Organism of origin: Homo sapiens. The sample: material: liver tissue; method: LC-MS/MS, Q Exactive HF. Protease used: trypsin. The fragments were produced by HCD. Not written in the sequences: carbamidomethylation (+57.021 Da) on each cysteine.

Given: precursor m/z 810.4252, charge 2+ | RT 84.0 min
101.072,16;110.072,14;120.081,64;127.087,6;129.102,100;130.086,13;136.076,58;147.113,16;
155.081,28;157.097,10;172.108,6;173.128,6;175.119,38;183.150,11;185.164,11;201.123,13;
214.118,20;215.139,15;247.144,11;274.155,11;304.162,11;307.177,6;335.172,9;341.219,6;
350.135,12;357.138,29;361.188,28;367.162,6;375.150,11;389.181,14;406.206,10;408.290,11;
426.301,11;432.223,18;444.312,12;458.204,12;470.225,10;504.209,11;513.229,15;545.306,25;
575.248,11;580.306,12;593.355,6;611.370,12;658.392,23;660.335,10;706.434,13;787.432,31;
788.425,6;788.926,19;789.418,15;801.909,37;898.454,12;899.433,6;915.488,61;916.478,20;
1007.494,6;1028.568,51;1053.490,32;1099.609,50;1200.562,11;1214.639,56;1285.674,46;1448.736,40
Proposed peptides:
#1 (+43.01)-KYADALQEIIQER (prob. 99%)
Modifications: carbamylation on the N-terminus
Molecular formula: C70H114N20O24
Calculated mass: 1618.8315 Da
Precursor error: +2.7 ppm
Intensity explained: 49%
Backbone bonds with an ion: 12 of 12
Protein: Sulfide:quinone oxidoreductase, mitochondrial (SQOR, Q9Y6N5)
Position in protein: 241-253
Stretches of unproven order: none
Ion assignments:
101.072	imm. Q
136.076	imm. Y
172.108	b1+
175.119	y1+
304.162	y2+
307.177	a2+
335.172	b2+
350.135	int YAD
389.181	b3-NH3+
406.206	b3+
432.223	y3+
504.209	b4-NH3+
545.306	y4+
575.248	b5-NH3+
658.392	y5+
787.432	y6+
801.909	p-NH3++
898.454	y7-NH3+
915.488	y7+
1028.568	y8+
1099.609	y9+
1214.639	y10+
1285.674	y11+
1448.736	y12+